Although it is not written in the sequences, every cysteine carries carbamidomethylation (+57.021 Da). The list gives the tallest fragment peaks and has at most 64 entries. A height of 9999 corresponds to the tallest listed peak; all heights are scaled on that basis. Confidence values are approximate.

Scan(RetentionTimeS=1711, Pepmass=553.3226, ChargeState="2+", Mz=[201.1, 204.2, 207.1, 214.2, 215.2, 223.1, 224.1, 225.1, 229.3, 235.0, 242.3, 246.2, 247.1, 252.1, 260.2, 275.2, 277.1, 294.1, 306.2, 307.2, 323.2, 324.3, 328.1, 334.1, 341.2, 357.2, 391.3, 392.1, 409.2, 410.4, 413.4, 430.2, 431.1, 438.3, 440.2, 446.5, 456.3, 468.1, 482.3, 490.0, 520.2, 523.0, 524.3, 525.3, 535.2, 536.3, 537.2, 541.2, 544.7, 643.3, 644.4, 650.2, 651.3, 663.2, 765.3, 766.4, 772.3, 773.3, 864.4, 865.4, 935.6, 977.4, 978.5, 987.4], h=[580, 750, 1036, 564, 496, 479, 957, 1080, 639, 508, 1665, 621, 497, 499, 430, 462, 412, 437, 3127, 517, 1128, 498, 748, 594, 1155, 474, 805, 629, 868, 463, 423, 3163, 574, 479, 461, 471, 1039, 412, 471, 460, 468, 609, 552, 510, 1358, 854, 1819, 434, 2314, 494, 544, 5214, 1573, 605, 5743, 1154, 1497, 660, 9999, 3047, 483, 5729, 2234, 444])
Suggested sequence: KLVDIQYAR - near certain
PTMs: none
Precursor mass error: +1.4 ppm
Cleavages seen: 7 of 8
Source protein: UvrABC system protein B (uvrB, P37954)
Location: 175-183
Precursor neutral mass: 1104.631 Da
Peak labels: 864.4 [y_7]; 765.3 [y_6]; 977.4 [y_8]; 650.2 [y_5]; 865.4 [y_7 13C]; 978.5 [y_8 13C]; 537.2 [y_4]; 242.3 [b_2]; 651.3 [y_5 13C]; 341.2 [b_3]; 766.4 [y_6 13C]; 323.2 [b_3-H2O]; 225.1 [b_2-NH3]; 456.3 [b_4]; 224.1 [b_2-H2O]; 409.2 [y_3]; 391.3 [y_3-H2O]; 246.2 [y_2]; 214.2 [a_2]; 438.3 [b_4-H2O]; 520.2 [y_4-NH3]

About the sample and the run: The sample material stems from Bacillus subtilis subsp. subtilis NCIB 3610 = ATCC 6051 = DSM 10. Experimental condition: strain: NCIB 3610; material: pellicle biofilm cells; time: 32 h. Proteins were proteolysed with trypsin. Fragmentation type: HCD. Low-resolution MS/MS; allow 0.5 m/z on fragment masses.